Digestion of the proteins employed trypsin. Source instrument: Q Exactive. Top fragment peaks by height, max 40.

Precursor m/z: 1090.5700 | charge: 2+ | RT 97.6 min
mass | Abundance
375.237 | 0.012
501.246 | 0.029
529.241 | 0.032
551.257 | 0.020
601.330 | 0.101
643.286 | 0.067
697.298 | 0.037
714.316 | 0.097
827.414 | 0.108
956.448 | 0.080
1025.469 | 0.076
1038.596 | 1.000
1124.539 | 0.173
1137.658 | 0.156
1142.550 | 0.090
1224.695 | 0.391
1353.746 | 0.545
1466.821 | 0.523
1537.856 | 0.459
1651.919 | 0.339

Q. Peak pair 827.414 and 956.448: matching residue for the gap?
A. With a residue mass of 129.043, glutamate (E) matches the gap of 129.034.

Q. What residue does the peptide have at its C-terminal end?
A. R = arginine.

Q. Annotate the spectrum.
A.
1038.596  y9
1353.746  y12
1466.821  y13
1537.856  y14
1224.695  y11
1651.919  y15
1124.539  b10-H2O
1137.658  y10
827.414  b7
601.330  y5
714.316  b6
1142.550  b10
956.448  b8
1025.469  b9-H2O
643.286  b5
697.298  b6-NH3
529.241  b4
501.246  a4
375.237  y3

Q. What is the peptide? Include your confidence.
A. YLDHNALESVPLNLPESLR [high, 99%]

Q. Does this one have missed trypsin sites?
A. Count: 0.